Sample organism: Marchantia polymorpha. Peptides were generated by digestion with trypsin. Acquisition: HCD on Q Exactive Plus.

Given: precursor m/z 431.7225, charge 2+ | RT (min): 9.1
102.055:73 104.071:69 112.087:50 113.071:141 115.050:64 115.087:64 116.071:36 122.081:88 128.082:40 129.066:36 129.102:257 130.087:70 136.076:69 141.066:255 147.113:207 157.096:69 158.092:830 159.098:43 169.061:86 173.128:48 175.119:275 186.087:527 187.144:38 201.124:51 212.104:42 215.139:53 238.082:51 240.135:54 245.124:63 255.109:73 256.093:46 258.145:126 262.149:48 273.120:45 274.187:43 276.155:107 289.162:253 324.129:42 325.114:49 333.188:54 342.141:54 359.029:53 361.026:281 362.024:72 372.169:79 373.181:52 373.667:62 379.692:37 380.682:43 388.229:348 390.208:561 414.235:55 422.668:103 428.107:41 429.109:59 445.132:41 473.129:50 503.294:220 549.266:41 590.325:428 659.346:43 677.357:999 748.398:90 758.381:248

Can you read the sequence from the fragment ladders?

Precursor m/z = 431.7225, charge = 2+, neutral mass = 861.430 Da.

y-ion ladder, read starting at the C-terminus, from H2O plus a proton (19.018):
y1 175.119: +156.101 = R
y2 262.149: +87.030 = S
y3 333.188: +71.039 = A
y4 390.208: +57.020 = G
y5 503.294: +113.086 = L/I
y6 590.325: +87.031 = S
y7 677.357: +87.032 = S
y8 748.398: +71.041 = A
From the end of the y ladder to the whole peptide (MH+): 114.04 = N

Starting from a proton (1.007), the b series reads from the N-terminus:
b2 186.087: +185.080 = maybe A + N, or G + Q; order not shown
b3 273.120: +87.033 = S

The peptide that matches is NASSIGASR, with a calculated mass of 861.430 Da. The ladders do not distinguish L from I.

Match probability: 99%
Explained peaks:
| m/z | ion |
|---|---|
| 677.357 | y7 |
| 158.092 | a2 |
| 390.208 | y4 |
| 186.087 | b2 |
| 590.325 | y6 |
| 175.119 | y1 |
| 503.294 | y5 |
| 258.145 | internal SIG |
| 748.398 | y8 |
| 169.061 | b2-NH3 |
| 255.109 | b3-H2O |
| 245.124 | a3 |
| 342.141 | b4-H2O |
| 240.135 | internal SIG-H2O |
| 333.188 | y3 |
| 373.181 | y4-NH3 |
| 201.124 | internal SI |
| 112.087 | R-NH3 immonium |
| 262.149 | y2 |
| 173.128 | internal SI-CO |
| 256.093 | b3-NH3 |
| 273.120 | b3 |
| 659.346 | y7-H2O |
| 159.098 | a2 13C |
| 129.066 | internal GA |